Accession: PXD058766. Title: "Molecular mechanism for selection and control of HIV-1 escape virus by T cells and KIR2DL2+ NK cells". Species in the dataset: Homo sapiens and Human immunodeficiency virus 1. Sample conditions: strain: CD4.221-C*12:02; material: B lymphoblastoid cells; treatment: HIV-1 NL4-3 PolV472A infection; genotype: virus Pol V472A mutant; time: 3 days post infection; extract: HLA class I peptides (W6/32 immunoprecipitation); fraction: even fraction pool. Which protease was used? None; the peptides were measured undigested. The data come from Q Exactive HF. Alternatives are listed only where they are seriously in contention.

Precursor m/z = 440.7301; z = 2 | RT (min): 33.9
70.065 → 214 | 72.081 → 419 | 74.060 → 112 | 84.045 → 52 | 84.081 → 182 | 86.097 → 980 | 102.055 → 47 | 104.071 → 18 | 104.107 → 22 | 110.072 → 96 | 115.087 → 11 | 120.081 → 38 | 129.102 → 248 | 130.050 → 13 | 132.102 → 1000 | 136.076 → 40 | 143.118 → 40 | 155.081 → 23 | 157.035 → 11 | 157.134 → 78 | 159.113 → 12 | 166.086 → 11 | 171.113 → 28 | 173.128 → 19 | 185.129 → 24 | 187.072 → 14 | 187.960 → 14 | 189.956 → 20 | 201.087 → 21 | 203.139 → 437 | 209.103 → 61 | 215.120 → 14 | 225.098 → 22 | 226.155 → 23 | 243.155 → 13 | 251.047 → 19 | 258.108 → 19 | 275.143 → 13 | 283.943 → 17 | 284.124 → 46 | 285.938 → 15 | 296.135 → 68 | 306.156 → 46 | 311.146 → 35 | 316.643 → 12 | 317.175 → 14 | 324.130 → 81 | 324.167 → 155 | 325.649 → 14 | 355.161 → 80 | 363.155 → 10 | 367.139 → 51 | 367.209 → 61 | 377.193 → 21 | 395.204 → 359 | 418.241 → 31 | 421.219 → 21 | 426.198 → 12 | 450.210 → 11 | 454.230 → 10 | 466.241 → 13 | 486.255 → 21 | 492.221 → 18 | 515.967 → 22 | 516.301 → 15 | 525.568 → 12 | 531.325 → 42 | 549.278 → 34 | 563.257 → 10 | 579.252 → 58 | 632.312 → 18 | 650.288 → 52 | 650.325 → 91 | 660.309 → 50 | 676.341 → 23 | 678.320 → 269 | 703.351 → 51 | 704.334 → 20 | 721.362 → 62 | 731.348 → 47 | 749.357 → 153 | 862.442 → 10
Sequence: VSHAPGEAL (confidence 99%)
Modified residues: none | Elemental formula: C38H61N11O13 | Calculated mass: 879.4450 Da | Error: +0.7 ppm | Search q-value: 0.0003 | Protein match: tRNA endonuclease ANKZF1 (ANKZF1, Q9H8Y5) | Protein positions: 32-40 | Protein's organism: Homo sapiens | Observed mass: 879.446 Da
Marked peaks: 70.065 is imm P, 72.081 is imm V, 84.045 is imm E-H2O, 86.097 is imm L/I, 102.055 is imm E, 110.072 is imm H, 132.102 is y(1), 155.081 is internal PG, 159.113 is a(2), 185.129 is y(2)-H2O, 187.072 is internal GE, 201.087 is internal EA, 203.139 is y(2), 209.103 is internal HA, 225.098 is internal SH, 258.108 is internal GEA, 275.143 is b(6)^2+, 284.124 is internal PGE, 296.135 is internal SHA, 306.156 is b(3)-H2O, 324.167 is b(3), 355.161 is internal APGE, 367.209 is a(4), 377.193 is b(4)-H2O, 395.204 is b(4), 486.255 is y(5), 549.278 is b(6), 650.325 is a(7), 660.309 is b(7)-H2O, 676.341 is y(7)-H2O, 678.320 is b(7), 721.362 is a(8), 731.348 is b(8)-H2O, 749.357 is b(8)